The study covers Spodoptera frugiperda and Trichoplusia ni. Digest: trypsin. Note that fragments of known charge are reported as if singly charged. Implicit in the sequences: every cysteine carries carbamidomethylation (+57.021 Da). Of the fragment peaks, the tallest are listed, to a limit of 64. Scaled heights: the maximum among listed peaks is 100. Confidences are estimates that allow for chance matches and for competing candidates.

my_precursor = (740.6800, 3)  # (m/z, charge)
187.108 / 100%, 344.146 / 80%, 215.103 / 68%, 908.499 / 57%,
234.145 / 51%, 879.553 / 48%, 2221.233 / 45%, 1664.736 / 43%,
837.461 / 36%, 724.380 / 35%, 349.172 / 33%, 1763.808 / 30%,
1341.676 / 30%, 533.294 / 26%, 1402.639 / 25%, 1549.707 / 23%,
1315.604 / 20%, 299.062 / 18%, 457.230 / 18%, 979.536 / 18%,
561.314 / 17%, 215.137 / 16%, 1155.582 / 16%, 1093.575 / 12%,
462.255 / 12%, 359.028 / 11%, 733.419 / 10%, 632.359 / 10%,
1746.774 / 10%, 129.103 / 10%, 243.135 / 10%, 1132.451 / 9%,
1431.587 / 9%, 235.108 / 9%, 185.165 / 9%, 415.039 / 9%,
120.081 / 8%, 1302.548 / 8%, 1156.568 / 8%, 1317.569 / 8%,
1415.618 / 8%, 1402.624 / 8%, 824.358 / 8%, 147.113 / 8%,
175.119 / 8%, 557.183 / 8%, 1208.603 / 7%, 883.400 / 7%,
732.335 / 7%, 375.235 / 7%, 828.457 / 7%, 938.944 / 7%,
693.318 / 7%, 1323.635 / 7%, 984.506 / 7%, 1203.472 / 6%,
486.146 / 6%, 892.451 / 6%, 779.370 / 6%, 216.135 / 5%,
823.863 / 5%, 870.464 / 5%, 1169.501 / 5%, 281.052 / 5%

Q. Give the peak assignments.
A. 120.081 (immonium F), 129.103 (y1-H2O), 147.113 (y1), 187.108 (a2), 215.103 (b2), 215.137 (internal EI-CO), 216.135 (y2-H2O), 234.145 (y2), 235.108 (internal FS), 243.135 (internal EI), 344.146 (b3), 349.172 (y3), 457.230 (b4), 462.255 (y4), 533.294 (y5), 632.359 (y6), 823.863 (y15-H2O++), 824.358 (y15-NH3++), 870.464 (y8), 938.944 (y17++), 984.506 (y9), 1155.582 (y11), 1315.604 (y12), 1402.639 (y13), 1549.707 (y14), 1664.736 (y15), 1746.774 (y16-NH3), 1763.808 (y16)

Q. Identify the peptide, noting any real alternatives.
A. DVEIVDFSCGNNHTVAIDSK (0.99)